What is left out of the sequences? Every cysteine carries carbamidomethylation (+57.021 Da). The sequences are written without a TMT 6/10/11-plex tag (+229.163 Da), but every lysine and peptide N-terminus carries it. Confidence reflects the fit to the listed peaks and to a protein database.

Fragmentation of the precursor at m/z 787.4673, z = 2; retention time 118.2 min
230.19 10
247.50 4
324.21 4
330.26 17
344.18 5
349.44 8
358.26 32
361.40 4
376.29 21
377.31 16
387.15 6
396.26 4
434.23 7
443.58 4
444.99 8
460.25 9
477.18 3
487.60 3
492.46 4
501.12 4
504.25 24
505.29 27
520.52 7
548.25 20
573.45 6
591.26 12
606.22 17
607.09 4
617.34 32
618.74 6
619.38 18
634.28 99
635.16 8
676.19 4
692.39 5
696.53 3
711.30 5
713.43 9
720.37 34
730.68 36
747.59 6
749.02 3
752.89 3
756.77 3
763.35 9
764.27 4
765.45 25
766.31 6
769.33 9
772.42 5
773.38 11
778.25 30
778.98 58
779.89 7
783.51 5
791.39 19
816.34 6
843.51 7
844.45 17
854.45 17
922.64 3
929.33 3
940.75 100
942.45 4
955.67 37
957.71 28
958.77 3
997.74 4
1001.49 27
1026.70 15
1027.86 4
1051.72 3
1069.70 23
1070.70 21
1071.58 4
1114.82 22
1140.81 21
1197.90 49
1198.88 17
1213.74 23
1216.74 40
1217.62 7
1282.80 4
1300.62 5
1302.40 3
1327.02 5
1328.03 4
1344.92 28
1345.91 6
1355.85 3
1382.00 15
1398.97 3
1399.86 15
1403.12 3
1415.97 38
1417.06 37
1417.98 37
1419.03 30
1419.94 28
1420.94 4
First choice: FGNATAPLLVSVR, 99%
PTMs: only the fixed ones
Molecular formula: C69[13C]4H121N18[15N]O19
Monoisotopic mass: 1572.9191 Da
Error: +0.6 ppm
Source protein: pyruvate, phosphate dikinase (PAPYR_9710, A0ABQ8UCJ7)
Location: 98-110
Protein's organism: Paratrimastix pyriformis
Observed mass: 1572.920 Da
Order taken from the database: P7-L8
Fragment matches: 361.40: y3 | 460.25: y4 | 573.45: y5 | 783.51: y7 | 854.45: y8 | 955.67: y9 | 1026.70: y10 | 1140.81: y11 | 1197.90: y12 | 434.23: b2 | 548.25: b3 | 619.38: b4 | 720.37: b5 | 791.39: b6 | 1001.49: b8 | 1114.82: b9 | 1213.74: b10 | 1300.62: b11 | 1399.86: b12 | 765.45: y7-H2O | 773.38: b6-H2O | 1282.80: b11-H2O | 349.44: a1 | 591.26: a4 | 692.39: a5 | 778.25: p-H2O^2 | 766.31: y7-H2O isotope | 1027.86: y10 isotope | 1198.88: y12 isotope

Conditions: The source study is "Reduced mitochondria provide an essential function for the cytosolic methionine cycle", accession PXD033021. Taxonomy: Paratrimastix pyriformis. Sample details: material: cells; tmt channels: differential centrifugation subcellular fractions (LOPIT). Proteins were digested with trypsin. The peptide ions were fragmented by CID; the mass spectrometer was Orbitrap Fusion. MS2 resolution: low (0.5 m/z tolerance).